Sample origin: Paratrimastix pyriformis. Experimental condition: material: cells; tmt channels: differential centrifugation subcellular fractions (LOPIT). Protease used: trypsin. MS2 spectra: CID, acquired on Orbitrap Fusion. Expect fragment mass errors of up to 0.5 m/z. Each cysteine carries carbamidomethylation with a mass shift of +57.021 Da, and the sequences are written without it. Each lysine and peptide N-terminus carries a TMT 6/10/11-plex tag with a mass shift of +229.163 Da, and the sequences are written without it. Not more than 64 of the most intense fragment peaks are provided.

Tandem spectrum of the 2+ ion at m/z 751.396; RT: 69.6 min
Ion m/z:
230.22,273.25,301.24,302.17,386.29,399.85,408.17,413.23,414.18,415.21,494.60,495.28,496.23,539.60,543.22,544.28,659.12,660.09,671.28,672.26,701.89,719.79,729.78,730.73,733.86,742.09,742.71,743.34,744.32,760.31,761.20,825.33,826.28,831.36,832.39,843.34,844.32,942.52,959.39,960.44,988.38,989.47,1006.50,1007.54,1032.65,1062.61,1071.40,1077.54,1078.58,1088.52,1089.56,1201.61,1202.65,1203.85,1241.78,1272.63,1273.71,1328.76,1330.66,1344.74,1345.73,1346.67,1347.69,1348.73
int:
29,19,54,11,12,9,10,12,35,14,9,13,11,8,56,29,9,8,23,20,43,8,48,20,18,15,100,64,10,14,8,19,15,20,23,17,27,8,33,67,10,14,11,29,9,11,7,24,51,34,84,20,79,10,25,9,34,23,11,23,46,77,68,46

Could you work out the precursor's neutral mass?
Take the m/z, subtract 1.00728, multiply what remains by 2, and you get 1500.777 Da.

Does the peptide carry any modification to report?
None.

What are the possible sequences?
AIEQATYAYSR, 99%

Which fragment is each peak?
y_5	659.12
y_6	760.31
y_7	831.36
y_8	959.39
y_9	1088.52
y_10	1201.61
b_1	301.24
b_2	414.18
b_3	543.22
b_4	671.28
b_6	843.34
b_7	1006.50
b_8	1077.54
y_3-NH3	408.17
y_9-NH3	1071.40
b_6-H2O	825.33
b_7-H2O	988.38
b_7-NH3	989.47
a_1	273.25
a_2	386.29
precursor-H2O(2+)	742.71
y_6 13C	761.20

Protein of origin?
leucine--tRNA ligase (PAPYR_1880, A0ABQ8URH5), residues 874 to 884.

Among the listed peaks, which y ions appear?
y5, y6, y7, y8, y9 and y10.